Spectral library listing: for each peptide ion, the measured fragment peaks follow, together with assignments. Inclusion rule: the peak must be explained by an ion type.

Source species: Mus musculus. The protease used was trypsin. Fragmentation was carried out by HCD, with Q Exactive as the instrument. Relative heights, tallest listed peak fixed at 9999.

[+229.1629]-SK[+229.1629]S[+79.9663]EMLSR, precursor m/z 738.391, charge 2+
```
158.093,507 y1-NH3
175.119,3142 y1
230.171,9999 cleaved tag
262.151,624 y2
317.202,434 b1
436.767,975 b4-H3PO4^2
502.287,631 b5-H3PO4^2
506.278,1855 y4
558.829,509 b6-H3PO4^2
635.319,585 y5
689.401,9906 prec-H3PO4^2
704.342,643 y6-H3PO4
872.522,429 b4-H3PO4
```
Estimated confidence: 0.95

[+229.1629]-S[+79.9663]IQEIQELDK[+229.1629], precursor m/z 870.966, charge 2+
```
230.171,9999 cleaved tag
353.183,365 int IQE-H2O
371.194,419 int IQE
376.276,5839 y1
397.169,809 b1
412.277,1193 b2-H3PO4
491.304,1009 y2
540.336,630 b3-H3PO4
604.388,1017 y3
638.314,341 b3
669.378,1225 b4-H3PO4
733.431,840 y4
767.355,350 b4
782.464,337 b5-H3PO4
821.977,1011 prec-H3PO4^2
843.477,274 y5-H2O
844.466,376 y5-NH3
861.489,785 y5
910.524,459 b6-H3PO4
974.574,687 y6
1039.564,431 b7-H3PO4
1103.614,366 y7
1231.676,324 y8
1267.678,405 b9-H3PO4
```
Estimated confidence: 0.99